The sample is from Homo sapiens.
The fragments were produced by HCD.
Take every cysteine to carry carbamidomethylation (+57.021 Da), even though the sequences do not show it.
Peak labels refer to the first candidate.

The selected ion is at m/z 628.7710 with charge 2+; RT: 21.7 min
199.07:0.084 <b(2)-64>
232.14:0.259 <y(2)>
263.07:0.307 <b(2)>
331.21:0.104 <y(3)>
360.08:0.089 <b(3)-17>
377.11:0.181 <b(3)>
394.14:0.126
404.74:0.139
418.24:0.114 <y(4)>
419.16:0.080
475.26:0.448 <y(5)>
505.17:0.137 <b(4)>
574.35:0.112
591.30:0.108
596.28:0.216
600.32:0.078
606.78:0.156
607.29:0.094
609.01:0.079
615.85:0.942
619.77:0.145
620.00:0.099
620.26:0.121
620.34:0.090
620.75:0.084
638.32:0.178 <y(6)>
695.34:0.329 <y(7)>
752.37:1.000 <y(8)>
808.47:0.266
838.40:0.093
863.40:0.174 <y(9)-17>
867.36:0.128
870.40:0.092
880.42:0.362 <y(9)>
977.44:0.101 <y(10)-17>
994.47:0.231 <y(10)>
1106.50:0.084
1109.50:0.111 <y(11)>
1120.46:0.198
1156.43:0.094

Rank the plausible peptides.
M[Oxidation]DNQGGYGSVGR 99%

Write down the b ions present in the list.
b2, b3 and b4.